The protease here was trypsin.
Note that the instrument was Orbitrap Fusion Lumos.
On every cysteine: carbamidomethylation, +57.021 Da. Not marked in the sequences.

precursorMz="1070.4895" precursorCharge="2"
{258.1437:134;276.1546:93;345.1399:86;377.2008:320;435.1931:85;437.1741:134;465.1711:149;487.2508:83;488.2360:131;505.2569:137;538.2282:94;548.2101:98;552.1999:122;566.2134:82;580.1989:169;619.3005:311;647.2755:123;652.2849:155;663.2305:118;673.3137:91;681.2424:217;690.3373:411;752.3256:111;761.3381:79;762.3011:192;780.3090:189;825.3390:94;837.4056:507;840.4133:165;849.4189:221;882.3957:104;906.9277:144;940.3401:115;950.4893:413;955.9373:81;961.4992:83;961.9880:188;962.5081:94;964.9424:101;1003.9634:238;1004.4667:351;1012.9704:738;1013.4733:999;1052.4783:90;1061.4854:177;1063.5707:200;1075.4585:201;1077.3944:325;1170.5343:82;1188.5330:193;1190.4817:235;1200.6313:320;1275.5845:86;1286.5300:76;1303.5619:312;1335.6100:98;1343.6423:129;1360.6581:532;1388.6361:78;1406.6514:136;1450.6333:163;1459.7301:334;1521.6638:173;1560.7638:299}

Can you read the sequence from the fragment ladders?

For precursor m/z 1070.4895 and charge 2+: neutral mass 2138.964 Da.

Reading the y ions from the C-terminus, with water plus a proton (19.018) as the start:
y2 276.1546: +257.1368 = a gap consistent with E + K, or R + T
y3 377.2008: +101.0462 = T
y4 505.2569: +128.0561 = Q
y5 619.3005: +114.0436 = N
y6 690.3373: +71.0368 = A
y7 837.4056: +147.0683 = F
y8 950.4893: +113.0837 = L/I
y9 1063.5707: +113.0814 = L/I
y10 1200.6313: +137.0606 = H
y11 1360.6581: +160.0268 = C(+57.02)
y12 1459.7301: +99.0720 = V
y13 1560.7638: +101.0337 = T
Remaining mass between the last y ion and MH+: 579.21 = a gap, not read here

We read the b series from the N-terminus, starting from a proton (1.007):
b 580.1989: +579.1916 = a gap, not read here
b 681.2424: +101.0435 = T
b 780.3090: +99.0666 = V
b 940.3401: +160.0311 = C(+57.02)
b 1077.3944: +137.0543 = H
b 1190.4817: +113.0873 = L/I
b 1303.5619: +113.0802 = L/I
b 1450.6333: +147.0714 = F
b 1521.6638: +71.0305 = A

What the steps support is (579.1916 Da)TVCHLLFANQT(257.1368 Da); they leave the rest open. Each L may be isoleucine.

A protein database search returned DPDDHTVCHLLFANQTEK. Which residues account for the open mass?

579.1916 Da is DPDDH, whose residues add up to 579.193.
257.1368 Da is EK, whose residues add up to 257.138.
Calculated mass 2138.969 Da; observed 2138.964 Da.

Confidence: 99%
Assigned peaks: 258.1437: y2-H2O+; 276.1546: y2+; 377.2008: y3+; 465.1711: internal PDDH; 487.2508: y4-H2O+; 488.2360: y4-NH3+; 505.2569: y4+; 552.1999: a5+; 566.2134: internal PDDHT; 580.1989: b5+; 619.3005: y5+; 652.2849: b11++; 663.2305: b6-H2O+; 673.3137: y6-NH3+; 681.2424: b6+; 690.3373: y6+; 752.3256: b13-H2O++; 761.3381: b13++; 762.3011: b7-H2O+; 780.3090: b7+; 837.4056: y7+; 840.4133: y14-H2O++; 849.4189: y14++; 882.3957: b15++; 906.9277: y15++; 940.3401: b8+; 950.4893: y8+; 955.9373: y16-NH3++; 1003.9634: y17-H2O++; 1004.4667: y17-NH3++; 1012.9704: y17++; 1013.4733: y17++ isotope; 1061.4854: precursor-H2O++; 1063.5707: y9+; 1077.3944: b9+; 1190.4817: b10+; 1200.6313: y10+; 1303.5619: b11+; 1343.6423: y11-NH3+; 1360.6581: y11+; 1450.6333: b12+; 1459.7301: y12+; 1521.6638: b13+; 1560.7638: y13+